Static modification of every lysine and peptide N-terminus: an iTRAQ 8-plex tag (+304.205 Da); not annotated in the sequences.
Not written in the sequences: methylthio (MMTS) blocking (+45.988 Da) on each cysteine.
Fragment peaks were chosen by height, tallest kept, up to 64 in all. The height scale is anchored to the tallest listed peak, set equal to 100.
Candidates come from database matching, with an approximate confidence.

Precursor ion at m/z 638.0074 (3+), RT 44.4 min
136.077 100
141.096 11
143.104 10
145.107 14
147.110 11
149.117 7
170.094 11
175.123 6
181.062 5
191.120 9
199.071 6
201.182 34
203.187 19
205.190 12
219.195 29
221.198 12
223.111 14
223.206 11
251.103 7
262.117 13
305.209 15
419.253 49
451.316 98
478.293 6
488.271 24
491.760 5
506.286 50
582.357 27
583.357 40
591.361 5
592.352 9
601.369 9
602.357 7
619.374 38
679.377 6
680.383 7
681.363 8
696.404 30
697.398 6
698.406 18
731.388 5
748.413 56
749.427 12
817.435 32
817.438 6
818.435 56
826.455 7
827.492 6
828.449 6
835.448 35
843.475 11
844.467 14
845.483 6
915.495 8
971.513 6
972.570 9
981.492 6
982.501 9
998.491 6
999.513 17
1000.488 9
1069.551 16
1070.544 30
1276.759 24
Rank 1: NSLESYAFNMK, probability 0.99
Formula: C71[13C]14H134N20[15N]2O25S
Theoretical neutral mass: 1911.0022 Da
Explained intensity: 60%
Cleavages seen: 10 of 10
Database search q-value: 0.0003
Source protein: Heat shock cognate 71 kDa protein (HSPA8, P11142)
Species: Homo sapiens
Observed mass: 1911.000 Da
Order not fixed by the main ion series: none
Peaks accounted for:
| m/z | ion |
|---|---|
| 136.08 | imm(Y) |
| 251.10 | int SY |
| 262.12 | int FN |
| 305.21 | tag ion |
| 419.25 | b1 |
| 451.32 | y1 |
| 478.29 | a2 |
| 488.27 | b2-H2O |
| 506.29 | b2 |
| 582.36 | y2 |
| 601.37 | b3-H2O |
| 602.36 | b3-NH3 |
| 619.37 | b3 |
| 679.38 | y3-NH3 |
| 696.40 | y3 |
| 731.39 | b4-NH3 |
| 748.41 | b4 |
| 817.44 | b5-H2O |
| 818.44 | b5-NH3 |
| 826.46 | y4-NH3 |
| 835.45 | b5 |
| 843.48 | y4 |
| 981.49 | b6-NH3 |
| 998.49 | b6 |
| 1069.55 | b7 |

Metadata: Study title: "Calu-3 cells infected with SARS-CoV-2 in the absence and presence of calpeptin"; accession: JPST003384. Sample organism: Homo sapiens. The sample: strain: Calu-3; material: cells. The sample was digested using trypsin. Note that the instrument was TripleTOF 5600.